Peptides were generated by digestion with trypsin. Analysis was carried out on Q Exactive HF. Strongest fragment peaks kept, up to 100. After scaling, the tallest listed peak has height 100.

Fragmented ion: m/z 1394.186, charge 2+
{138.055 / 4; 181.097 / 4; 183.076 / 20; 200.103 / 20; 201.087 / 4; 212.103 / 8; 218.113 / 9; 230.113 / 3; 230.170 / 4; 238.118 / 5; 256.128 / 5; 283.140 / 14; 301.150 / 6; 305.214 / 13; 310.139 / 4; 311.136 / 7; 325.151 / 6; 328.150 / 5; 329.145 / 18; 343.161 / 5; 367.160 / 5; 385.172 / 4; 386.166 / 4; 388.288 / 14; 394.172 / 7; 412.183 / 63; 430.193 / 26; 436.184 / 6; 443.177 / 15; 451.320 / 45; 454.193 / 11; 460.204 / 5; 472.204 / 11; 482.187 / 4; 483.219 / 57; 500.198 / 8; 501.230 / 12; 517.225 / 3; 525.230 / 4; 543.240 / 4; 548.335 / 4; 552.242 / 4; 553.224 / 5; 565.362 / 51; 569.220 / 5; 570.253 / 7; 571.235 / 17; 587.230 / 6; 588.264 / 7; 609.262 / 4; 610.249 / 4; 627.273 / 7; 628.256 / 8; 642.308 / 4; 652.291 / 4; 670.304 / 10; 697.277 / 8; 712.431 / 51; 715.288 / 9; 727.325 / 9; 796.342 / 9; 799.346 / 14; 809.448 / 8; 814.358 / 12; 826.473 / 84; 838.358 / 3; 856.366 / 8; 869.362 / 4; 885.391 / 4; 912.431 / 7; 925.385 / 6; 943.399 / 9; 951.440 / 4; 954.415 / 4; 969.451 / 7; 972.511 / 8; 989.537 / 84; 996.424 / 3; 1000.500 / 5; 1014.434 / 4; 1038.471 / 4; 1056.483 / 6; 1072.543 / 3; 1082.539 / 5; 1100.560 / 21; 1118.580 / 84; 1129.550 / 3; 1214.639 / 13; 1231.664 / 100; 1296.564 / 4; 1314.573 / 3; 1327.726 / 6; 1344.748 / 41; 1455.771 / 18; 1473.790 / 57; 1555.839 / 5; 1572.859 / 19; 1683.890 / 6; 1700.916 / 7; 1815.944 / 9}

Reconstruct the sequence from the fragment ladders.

A precursor at m/z 1394.186 with charge 2+ means a neutral mass of 2786.357 Da.

y series, read from the C-terminus, starting from water plus a proton (19.018):
y1 451.320: +432.302 = K(+304.21)
y2 565.362: +114.042 = N
y3 712.431: +147.069 = F
y4 826.473: +114.042 = N
y5 989.537: +163.064 = Y
y6 1118.580: +129.043 = E
y7 1231.664: +113.084 = L/I
y8 1344.748: +113.084 = L/I
y9 1473.790: +129.042 = E
y10 1572.859: +99.069 = V
y11 1700.916: +128.057 = Q
y12 1815.944: +115.028 = D
Delta (MH+ - last y): 971.42 = a gap, not read here

Stepping through the b ions from the N-terminus, beginning from a proton (1.007):
b2 201.087: +200.080 = possibly A + E (order not shown)
b3 329.145: +128.058 = Q
b4 430.193: +101.048 = T
b5 501.230: +71.037 = A
b6 588.264: +87.034 = S
b? 1314.573: +726.309 = a gap, not read here

b 588.264 plus y 1815.944 differs from the neutral mass plus two protons by 384.16 = a gap, not read here

These steps get as far as <200.080>QTAS<384.16>DQVELLEYNFNK(tmtpro), leaving the gaps open. Read L as L or I.

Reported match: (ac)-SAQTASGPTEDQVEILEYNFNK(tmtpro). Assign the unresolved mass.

200.080: (ac)-SA, 200.080 by calculation
384.16: GPTE, 384.164 by calculation
Its calculated mass is 2786.357 Da, and the precursor gives 2786.357.

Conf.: very strong
Fragment annotation:
451.320,y1
565.362,y2
712.431,y3
826.473,y4
989.537,y5
1118.580,y6
1231.664,y7
1344.748,y8
1473.790,y9
1572.859,y10
1700.916,y11
1815.944,y12
1100.560,y16++
201.087,b2
329.145,b3
430.193,b4
501.230,b5
588.264,b6
1314.573,b13
548.335,y2-NH3
809.448,y4-NH3
972.511,y5-NH3
1214.639,y7-NH3
1327.726,y8-NH3
1455.771,y9-H2O
1555.839,y10-NH3
1683.890,y11-NH3
183.076,b2-H2O
311.136,b3-H2O
412.183,b4-H2O
483.219,b5-H2O
570.253,b6-H2O
571.235,b6-NH3
627.273,b7-H2O
628.256,b7-NH3
954.415,b10-H2O
1296.564,b13-H2O
301.150,a3
200.103,internal AQ
212.103,internal QT-H2O
230.113,internal QT
238.118,internal GPT-H2O
256.128,internal GPT
310.139,internal PTE-H2O
328.150,internal PTE
343.161,internal DQV
385.172,internal GPTE
443.177,internal PTED
472.204,internal EDQV
670.304,internal PTEDQV
305.214,intact tag